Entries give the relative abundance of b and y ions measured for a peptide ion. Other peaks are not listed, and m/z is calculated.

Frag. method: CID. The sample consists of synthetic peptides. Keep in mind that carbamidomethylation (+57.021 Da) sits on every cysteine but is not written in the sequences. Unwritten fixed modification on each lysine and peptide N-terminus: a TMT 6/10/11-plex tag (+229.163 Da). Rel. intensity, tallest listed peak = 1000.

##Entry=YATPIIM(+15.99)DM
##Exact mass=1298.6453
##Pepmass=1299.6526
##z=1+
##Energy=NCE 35
        Mass       height          Ion
======================================
    1150.602         1000           b8
     888.539          860           b6
     565.318          700           b3
     775.455          620           b5
     735.342          350           y6
    1035.575          300           b7
     464.271          180           b2
     907.426          180           y8
     836.389          110           y7
     393.234           90           b1
     525.205           30           y4
     412.121           20           y3
     662.371           20           b4
//

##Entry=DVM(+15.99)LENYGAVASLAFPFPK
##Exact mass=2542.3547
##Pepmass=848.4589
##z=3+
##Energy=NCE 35
        Mass       height          Ion
======================================
     717.450         1000           y4
     704.385          281           b4
     864.518          281           y5
     473.328          256           y2
     833.428          219           b5
     935.555          195           y6
     798.953          171        y13^2
     620.397          159           y3
     376.276           98           y1
    1238.592           49           b9
    1337.661           49          b10
     432.763           37         y5^2
     947.471           37           b6
    1110.534           37           b7
     591.301           24           b3
     603.858           24         y9^2
     653.392           24        y10^2
     920.496           24        y15^2
    1048.639           24           y7
    1100.090           24        y18^2
    1135.671           24           y8
     359.228           12         y4^2
     855.974           12        y14^2
     977.038           12        y16^2
    1050.556           12        y17^2
    1167.555           12           b8
    1408.698           12          b11
//

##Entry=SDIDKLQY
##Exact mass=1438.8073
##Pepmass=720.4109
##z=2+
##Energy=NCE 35
        Mass       height          Ion
======================================
     629.874         1000         b7^2
     660.340          660           b4
     780.482          580           y4
     565.845          340         b6^2
     432.229          300           b2
    1008.593          270           y6
     509.303          190         b5^2
     895.509           90           y5
    1123.620           60           y7
     545.313           50           b3
     317.202           40           b1
    1130.682           30           b6
     562.313           20         y7^2
    1017.598           20           b5
//

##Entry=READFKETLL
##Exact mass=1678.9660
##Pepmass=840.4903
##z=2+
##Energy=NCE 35
        Mass       height          Ion
======================================
     701.378         1000           b4
     979.603          880           y6
     774.943          410         b9^2
     667.877          390         b7^2
     718.401          150         b8^2
     603.356          120         b6^2
     832.534          120           y5
    1294.709           70           y9
     386.271           60           b1
     848.446           60           b5
    1165.667           50           y8
    1094.630           40           y7
     515.314           30           b2
     586.351           30           b3
//

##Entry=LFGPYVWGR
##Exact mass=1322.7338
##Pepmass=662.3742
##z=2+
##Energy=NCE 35
        Mass       height          Ion
======================================
     981.494         1000           y8
     906.529          690           b6
     834.426          570           y7
     343.254          480           b1
     807.460          360           b5
     490.323          320           b2
     547.344          300           b3
     777.404          230           y6
    1149.629          150           b8
    1092.608          130           b7
     418.220           90           y3
     491.251           50         y8^2
     517.288           50           y4
     232.140           20           y2
     644.397           20           b4
     680.352           20           y5
//

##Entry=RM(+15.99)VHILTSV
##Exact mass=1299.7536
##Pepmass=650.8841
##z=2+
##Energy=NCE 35
        Mass       height          Ion
======================================
     498.305         1000         b6^2
     441.763          571         b5^2
     548.829          571         b7^2
     592.345          571         b8^2
     385.221          286         b4^2
     632.375          286           b3
     769.434          143           b4
//

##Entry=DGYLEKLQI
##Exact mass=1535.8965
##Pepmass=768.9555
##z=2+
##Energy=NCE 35
        Mass       height          Ion
======================================
     703.408         1000         b8^2
     639.379          480         b7^2
     582.837          280         b6^2
    1192.714          190           y8
     730.502          180           y4
     807.409          160           b5
     345.197          140           b1
     565.282          100           b3
     678.366           90           b4
     859.545           90           y5
     972.629           90           y6
     402.219           30           b2
     596.861           30         y8^2
    1135.692           30           y7
    1164.667           20           b6
    1277.751           20           b7
     365.755           10         y4^2
//